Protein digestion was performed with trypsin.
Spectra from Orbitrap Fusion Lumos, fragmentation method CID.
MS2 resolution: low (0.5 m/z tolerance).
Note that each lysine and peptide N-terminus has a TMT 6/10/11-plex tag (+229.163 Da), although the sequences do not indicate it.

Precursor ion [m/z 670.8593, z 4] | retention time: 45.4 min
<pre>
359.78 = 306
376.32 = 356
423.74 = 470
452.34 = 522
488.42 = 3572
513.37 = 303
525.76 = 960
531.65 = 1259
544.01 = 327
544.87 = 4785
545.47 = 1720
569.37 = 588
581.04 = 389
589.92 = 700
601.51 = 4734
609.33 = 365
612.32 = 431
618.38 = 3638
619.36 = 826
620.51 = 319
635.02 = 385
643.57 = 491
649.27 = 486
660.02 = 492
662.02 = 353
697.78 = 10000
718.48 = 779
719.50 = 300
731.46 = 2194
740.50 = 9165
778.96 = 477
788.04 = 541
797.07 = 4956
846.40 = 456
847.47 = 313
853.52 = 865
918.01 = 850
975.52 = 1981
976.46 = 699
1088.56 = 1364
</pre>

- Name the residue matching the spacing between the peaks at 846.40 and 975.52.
  The match is glutamate (E): gap 129.12, residue mass 129.04.

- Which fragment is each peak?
  376.32 is y1 +K; 513.37 is y2 +H; 452.34 is y5^2 +DQF; 589.92 is y7^2 +QM(+15.99); 618.38 is y8^2 +G; 740.50 is y10^2 +ED; 797.07 is y11^2 +L; 531.65 is y11^3; 853.52 is y12^2 +L; 918.01 is y13^2 +E; 718.48 is b4; 846.40 is b5 +Q; 975.52 is b6 +E; 1088.56 is b7 +L; 544.87 is b7^2; 731.46 is y10-18^2; 525.76 is y6^2 or y11-18^3; 601.51 is b8^2 or b3-18; 719.50 is b4 iso1; 847.47 is b5 iso1; 976.46 is b6 iso1

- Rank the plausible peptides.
  LLYVQELLEDGQM(+15.99)DQFHK
ID confidence: very high, 99%
Also possible: none

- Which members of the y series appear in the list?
  y1, y2, y5, y7, y8, y10, y11, y12 and y13.